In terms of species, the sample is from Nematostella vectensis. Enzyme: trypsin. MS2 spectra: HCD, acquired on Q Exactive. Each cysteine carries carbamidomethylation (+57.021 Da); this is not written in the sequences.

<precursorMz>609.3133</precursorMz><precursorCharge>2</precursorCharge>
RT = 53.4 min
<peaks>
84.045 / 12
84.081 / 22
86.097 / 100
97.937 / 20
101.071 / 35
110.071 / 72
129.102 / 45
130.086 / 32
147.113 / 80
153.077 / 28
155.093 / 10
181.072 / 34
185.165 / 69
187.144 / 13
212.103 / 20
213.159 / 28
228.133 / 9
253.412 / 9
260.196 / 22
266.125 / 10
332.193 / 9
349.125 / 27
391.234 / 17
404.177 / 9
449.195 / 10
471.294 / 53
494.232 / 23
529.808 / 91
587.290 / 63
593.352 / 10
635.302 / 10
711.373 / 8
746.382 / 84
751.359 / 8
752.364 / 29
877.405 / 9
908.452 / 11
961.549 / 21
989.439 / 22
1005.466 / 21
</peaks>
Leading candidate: LVQNQDEMLK
Confidence: near certain
PTMs: none
Calculated monoisotopic mass: 1216.6122 Da
Explained intensity: 44%
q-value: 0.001
Termini: one end was not made by the enzyme
Peak identities:
86.097  L/I immonium
147.113  y1
185.165  a2
129.102  y1-H2O
101.071  Q immonium
130.086  y1-NH3
213.159  b2
494.232  y8-H2O 2+
84.081  K-NH3 immonium
260.196  y2
1005.466  y8
391.234  y3
84.045  E-H2O immonium
635.302  y5
877.405  y7